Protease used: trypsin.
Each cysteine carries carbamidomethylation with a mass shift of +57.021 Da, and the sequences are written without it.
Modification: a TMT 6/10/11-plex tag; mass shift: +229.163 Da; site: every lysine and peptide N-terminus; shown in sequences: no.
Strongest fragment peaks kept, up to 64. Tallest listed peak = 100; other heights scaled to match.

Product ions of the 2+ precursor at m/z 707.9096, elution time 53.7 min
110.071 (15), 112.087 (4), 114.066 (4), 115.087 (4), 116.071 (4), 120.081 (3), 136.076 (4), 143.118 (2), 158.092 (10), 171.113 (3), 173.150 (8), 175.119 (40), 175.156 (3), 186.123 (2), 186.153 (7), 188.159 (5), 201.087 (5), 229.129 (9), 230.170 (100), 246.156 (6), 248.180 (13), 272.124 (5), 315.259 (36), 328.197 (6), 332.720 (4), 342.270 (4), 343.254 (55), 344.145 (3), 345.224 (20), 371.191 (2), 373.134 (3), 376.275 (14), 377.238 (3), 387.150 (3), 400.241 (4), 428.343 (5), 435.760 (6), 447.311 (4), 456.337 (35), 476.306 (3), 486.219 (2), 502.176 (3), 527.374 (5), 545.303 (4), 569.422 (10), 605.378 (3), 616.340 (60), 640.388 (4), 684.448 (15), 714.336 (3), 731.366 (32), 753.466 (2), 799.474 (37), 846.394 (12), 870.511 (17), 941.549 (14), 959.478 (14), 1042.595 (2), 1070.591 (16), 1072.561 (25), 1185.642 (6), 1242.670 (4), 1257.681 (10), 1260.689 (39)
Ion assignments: 175.119 = y1 +R, 246.156 = y2 +A, 345.224 = y3 +V, 545.303 = y5 +AE, 616.340 = y6 +A, 731.366 = y7 +D, 846.394 = y8 +D, 959.478 = y9 +I, 1072.561 = y10 +I, 343.254 = b1 +I, 456.337 = b2 +I, 569.422 = b3 +I, 684.448 = b4 +D, 799.474 = b5 +D, 870.511 = b6 +A, 941.549 = b7 +A, 1070.591 = b8 +E, 158.092 = y1-NH3, 229.129 = y2-NH3, 328.197 = y3-NH3, 714.336 = y7-NH3, 315.259 = a1, 428.343 = a2, 1042.595 = a8, 143.118 = internal-VA-CO, 171.113 = internal-VA, 201.087 = internal-AE, 272.124 = internal-AAE, 344.145 = internal-IDD, 371.191 = internal-AAEV, 373.134 = internal-DDAA, 387.150 = internal-DAAE, 112.087 = imm(R-NH3), 230.170 = cleaved tag
Proposed peptides:
- IIIDDAAEVAR	0.99
Modified residues: only the fixed ones | Elemental formula: C59[13C]4H108N15[15N]O20 | Calculated mass: 1413.8030 Da | Share of listed intensity explained: 76% | Cleavages seen: 10 of 10 | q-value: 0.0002 | Observed mass: 1413.805 Da